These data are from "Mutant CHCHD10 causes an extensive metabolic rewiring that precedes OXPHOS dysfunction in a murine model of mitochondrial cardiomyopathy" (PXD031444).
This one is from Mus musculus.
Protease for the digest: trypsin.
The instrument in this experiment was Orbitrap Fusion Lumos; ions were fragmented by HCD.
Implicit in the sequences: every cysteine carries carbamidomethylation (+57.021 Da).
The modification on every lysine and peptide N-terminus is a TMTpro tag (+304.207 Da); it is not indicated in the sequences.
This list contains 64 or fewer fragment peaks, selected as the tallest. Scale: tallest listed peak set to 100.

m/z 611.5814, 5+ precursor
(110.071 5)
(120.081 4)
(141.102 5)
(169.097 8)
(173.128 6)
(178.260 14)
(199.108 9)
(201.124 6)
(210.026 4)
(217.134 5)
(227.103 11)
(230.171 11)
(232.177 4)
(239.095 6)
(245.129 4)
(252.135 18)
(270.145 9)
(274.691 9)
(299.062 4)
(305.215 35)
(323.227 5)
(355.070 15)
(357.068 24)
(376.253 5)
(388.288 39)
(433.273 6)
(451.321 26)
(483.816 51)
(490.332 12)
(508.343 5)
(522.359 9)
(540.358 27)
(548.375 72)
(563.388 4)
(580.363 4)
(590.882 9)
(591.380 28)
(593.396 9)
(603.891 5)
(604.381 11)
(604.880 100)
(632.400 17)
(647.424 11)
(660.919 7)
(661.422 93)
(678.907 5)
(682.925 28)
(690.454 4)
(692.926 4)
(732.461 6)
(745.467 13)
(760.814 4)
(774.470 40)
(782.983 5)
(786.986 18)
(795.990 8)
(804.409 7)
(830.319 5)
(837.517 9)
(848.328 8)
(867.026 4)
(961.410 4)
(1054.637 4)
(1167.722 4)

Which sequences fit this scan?
AGTKIELPATVTGKPEPK
Confidence in the match: 0.99

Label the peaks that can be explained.
b6++ 604.88 | b7++ 661.42 | y2 548.38 | b4++ 483.82 | y4 774.47 | tag ion 305.22 | internal GTK 591.38 | y7++ 682.93 | b5++ 540.36 | y1 451.32 | b10-H2O++ 786.99 | internal PAT-H2O 252.14 | y6++ 632.40 | b9++ 745.47 | internal GK 490.33 | internal PE 227.10 | internal PAT 270.15 | internal PE-CO 199.11 | y2++ 274.69 | internal PA 169.10 | b10++ 795.99 | y8++ 732.46 | internal TV-CO 173.13 | internal TV 201.12 | b2 433.27 | y9++ 782.98 | internal PA-CO 141.10 | b1 376.25 | y5++ 603.89 | b14+++ 760.81 | y11++ 867.03

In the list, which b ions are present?
b1, b2, b4, b5, b6, b7, b9, b10 and b14.

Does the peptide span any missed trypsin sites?
1 altogether: after K4.

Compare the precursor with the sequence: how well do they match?
With a calculated m/z of 611.5801, the error comes to +2.1 ppm.

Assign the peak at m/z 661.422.
Ion: b7++. m/z: 661.422. Corresponds to the first 7 residues (AGTKIEL), charge 2+.